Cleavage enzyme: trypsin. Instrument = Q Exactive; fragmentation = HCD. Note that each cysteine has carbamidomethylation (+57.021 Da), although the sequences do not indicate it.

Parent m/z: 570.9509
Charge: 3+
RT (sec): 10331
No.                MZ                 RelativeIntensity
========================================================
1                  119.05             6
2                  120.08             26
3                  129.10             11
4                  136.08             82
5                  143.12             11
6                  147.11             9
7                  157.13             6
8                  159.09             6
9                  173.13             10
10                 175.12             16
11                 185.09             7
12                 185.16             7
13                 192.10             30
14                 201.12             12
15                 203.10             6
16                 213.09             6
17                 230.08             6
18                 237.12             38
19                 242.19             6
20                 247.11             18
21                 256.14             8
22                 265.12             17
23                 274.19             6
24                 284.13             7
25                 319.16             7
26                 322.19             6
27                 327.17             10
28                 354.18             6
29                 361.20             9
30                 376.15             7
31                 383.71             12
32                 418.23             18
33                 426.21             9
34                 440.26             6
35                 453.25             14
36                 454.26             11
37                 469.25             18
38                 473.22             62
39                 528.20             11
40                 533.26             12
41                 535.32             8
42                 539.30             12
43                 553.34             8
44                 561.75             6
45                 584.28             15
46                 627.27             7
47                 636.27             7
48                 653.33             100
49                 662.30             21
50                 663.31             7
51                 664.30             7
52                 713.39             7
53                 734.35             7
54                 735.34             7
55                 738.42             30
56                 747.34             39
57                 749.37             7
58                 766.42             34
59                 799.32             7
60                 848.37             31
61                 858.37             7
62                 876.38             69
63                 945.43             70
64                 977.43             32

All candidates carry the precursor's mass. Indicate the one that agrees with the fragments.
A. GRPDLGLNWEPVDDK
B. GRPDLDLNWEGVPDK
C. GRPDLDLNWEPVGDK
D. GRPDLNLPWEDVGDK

Answer: D

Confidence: 99%
Fragment matches: 653.33 b6 | 945.43 y8 | 473.22 y8++ | 766.42 b7 | 848.37 y7 | 738.42 a7 | 662.30 y6 | 418.23 y4 | 539.30 b5 | 533.26 y5 | 383.71 b7++ | 129.10 y1-H2O | 528.20 PWED internal | 327.17 b6++ | 426.21 b4 | 147.11 y1 | 749.37 y13++ | 319.16 y3 | 627.27 PWEDV internal | 159.09 immonium W